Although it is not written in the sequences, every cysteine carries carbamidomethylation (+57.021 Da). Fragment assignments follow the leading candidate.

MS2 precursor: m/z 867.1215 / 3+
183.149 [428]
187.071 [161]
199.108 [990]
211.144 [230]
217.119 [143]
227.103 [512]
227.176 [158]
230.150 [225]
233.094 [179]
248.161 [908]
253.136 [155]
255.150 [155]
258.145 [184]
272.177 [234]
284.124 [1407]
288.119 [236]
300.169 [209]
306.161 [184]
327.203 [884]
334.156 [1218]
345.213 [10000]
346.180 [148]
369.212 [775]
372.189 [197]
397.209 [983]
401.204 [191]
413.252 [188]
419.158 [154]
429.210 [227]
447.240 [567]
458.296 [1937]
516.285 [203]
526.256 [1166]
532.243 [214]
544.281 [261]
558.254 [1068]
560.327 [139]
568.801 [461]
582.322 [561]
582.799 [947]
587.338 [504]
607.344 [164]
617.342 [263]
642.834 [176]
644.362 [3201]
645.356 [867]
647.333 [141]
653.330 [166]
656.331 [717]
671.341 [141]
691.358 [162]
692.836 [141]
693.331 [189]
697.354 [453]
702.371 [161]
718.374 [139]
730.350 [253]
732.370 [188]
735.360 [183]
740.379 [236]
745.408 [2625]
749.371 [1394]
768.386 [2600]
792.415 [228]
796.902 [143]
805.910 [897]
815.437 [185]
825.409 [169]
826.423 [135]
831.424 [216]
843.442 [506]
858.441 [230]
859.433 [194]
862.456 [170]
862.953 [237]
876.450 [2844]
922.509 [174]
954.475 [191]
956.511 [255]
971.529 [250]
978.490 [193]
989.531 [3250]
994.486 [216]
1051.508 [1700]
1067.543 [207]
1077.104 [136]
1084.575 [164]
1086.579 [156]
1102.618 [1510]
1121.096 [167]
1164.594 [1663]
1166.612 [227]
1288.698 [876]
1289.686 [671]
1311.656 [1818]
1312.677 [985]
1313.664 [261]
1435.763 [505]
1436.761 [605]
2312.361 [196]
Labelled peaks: 248.161 -> y2; 345.213 -> y3; 458.296 -> y4; 587.338 -> y5; 644.362 -> y6; 745.408 -> y7; 876.450 -> y8; 989.531 -> y9; 1102.618 -> y10; 1288.698 -> y11; 1435.763 -> y12; 843.442 -> y23^3; 187.071 -> b2; 429.210 -> b5; 558.254 -> b6; 768.386 -> b8; 994.486 -> b10; 1051.508 -> b11; 526.256 -> b11^2; 1164.594 -> b12; 582.799 -> b12^2; 1311.656 -> b13; 656.331 -> b13^2; 749.371 -> b14^2; 805.910 -> b15^2; 862.456 -> b16^2; 978.490 -> b18^2; 230.150 -> y2-H2O; 327.203 -> y3-H2O; 858.441 -> y8-H2O; 859.433 -> y8-NH3; 971.529 -> y9-H2O; 647.333 -> b13-H2O^2; 796.902 -> b15-H2O^2; 183.149 -> internal-PL-CO; 199.108 -> internal-PT; 211.144 -> internal-PL; 227.103 -> internal-EP; 227.176 -> internal-LL; 233.094 -> internal-MT; 258.145 -> internal-KE; 272.177 -> internal-WL-CO; 284.124 -> internal-PEG; 288.119 -> internal-TGE; 300.169 -> internal-WL; 306.161 -> internal-FW-CO; 334.156 -> internal-FW; 346.180 -> internal-LMT; 372.189 -> internal-GGKE; 397.209 -> internal-LPEG; 401.204 -> internal-TGEI; 413.252 -> internal-WLL; 419.158 -> internal-MTGE; 447.240 -> internal-IFW; 560.327 -> internal-IFWL; 607.344 -> internal-PLPEGI; 730.350 -> internal-PEGIFW; 862.953 -> b16^2 isotope; 1436.761 -> y12 isotope
Call: ADGGKEPLPEGIFWLLMTGEIPTK 98%
Chemical formula: C120H187N27O35S
Calculated mass: 2598.3404 Da
Precursor mass error: +0.9 ppm
Intensity explained: 83%
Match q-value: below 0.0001
From protein: Citrate synthase (NEMVEDRAFT_v1g82156, A7RI62)
Location: 77-100
Taxon: Nematostella vectensis

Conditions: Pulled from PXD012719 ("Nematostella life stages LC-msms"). Sample organism: Nematostella vectensis. Cleavage enzyme: trypsin. Tandem mass spectra were obtained on Q Exactive by means of HCD fragmentation.